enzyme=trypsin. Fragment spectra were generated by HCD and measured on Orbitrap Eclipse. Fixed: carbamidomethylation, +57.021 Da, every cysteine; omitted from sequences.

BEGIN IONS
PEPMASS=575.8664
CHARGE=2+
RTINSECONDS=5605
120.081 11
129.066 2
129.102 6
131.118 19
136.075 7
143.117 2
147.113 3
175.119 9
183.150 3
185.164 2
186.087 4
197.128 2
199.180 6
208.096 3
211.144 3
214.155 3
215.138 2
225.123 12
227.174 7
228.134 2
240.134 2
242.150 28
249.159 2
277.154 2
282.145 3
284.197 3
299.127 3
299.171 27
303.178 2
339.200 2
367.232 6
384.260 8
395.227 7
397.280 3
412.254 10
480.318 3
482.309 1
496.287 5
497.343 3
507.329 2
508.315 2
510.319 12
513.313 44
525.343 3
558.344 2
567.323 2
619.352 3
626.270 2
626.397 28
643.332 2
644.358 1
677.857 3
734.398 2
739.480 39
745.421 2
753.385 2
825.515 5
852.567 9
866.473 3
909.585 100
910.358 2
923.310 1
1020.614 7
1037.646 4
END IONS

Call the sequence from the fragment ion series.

The precursor is at m/z 575.8664, its charge is 2+, and its neutral mass is 1149.718 Da.

The y ions, taken from the C-terminus, build up from water plus a proton (19.018):
y1 175.119: +156.101 = R
y2 303.178: +128.059 = Q
y4 513.313: +210.135 = a mass that would fit L/I + P
y5 626.397: +113.084 = L/I
y6 739.480: +113.083 = L/I
y7 852.567: +113.087 = L/I
y8 909.585: +57.018 = G
y9 1037.646: +128.061 = Q
MH+ minus the last y ion: 113.08 = L/I

Starting from a proton (1.007), the b series reads from the N-terminus:
b2 242.150: +241.143 = a mass that would fit L/I + Q
b3 299.171: +57.021 = G
b4 412.254: +113.083 = L/I
b5 525.343: +113.089 = L/I

These steps get as far as LQGLLL[210.135]QR, leaving the gaps open. L = Leu or Ile.

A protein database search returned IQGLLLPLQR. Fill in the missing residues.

210.135: PL, 210.137 by calculation
Peptide mass: 1149.723 Da (calculated).

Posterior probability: 99%
Ions assigned: 175.119 [y(1)], 183.150 [internal-LP-CO], 186.087 [internal-QG], 199.180 [internal-LL-CO], 211.144 [internal-LP], 214.155 [a(2)], 225.123 [b(2)-NH3], 227.174 [internal-LL], 242.150 [b(2)], 282.145 [b(3)-NH3], 284.197 [internal-GLL], 299.171 [b(3)], 303.178 [y(2)], 339.200 [internal-PLQ], 384.260 [a(4)], 395.227 [b(4)-NH3], 397.280 [internal-GLLL], 412.254 [b(4)], 496.287 [y(4)-NH3], 497.343 [a(5)], 507.329 [b(5)-H2O], 508.315 [b(5)-NH3], 513.313 [y(4)], 525.343 [b(5)], 626.397 [y(5)], 739.480 [y(6)], 852.567 [y(7)], 909.585 [y(8)], 1020.614 [y(9)-NH3], 1037.646 [y(9)]